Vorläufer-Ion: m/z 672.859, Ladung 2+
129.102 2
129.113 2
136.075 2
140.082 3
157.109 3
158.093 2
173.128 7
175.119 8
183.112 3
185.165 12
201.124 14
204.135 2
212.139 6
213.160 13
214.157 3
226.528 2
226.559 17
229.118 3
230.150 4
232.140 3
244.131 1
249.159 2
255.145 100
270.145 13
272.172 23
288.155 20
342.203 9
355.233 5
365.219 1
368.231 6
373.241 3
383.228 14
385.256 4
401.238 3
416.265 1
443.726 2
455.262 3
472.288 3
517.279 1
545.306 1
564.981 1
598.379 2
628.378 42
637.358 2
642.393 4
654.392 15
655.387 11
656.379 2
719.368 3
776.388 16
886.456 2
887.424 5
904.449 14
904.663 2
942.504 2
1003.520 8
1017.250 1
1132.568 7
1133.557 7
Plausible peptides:
- IVEVQGSSEAIGR: 99%
Intensity explained: 23% | Bond coverage: 9 of 12 | Precursor neutral mass: 1343.703 Da
Ions assigned: 776.388 [y8+]; 904.449 [y9+]; 213.160 [b2+]; 185.165 [a2+]; 342.203 [b3+]; 175.119 [y1+]; 1003.520 [y10+]; 1132.568 [y11+]; 887.424 [y9-NH3+]; 719.368 [y7+]; 157.109 [y1-H2O+]; 232.140 [y2+]; 158.093 [y1-NH3+]; 129.113 [imm. R]; 443.726 [y9-H2O++]; 545.306 [y5+]; 416.265 [y4+]

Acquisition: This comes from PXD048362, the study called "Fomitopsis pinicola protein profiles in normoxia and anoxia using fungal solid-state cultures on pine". Source organism: Fomitopsis pinicola. Protease used: trypsin. Instrument: Orbitrap Exploris 480.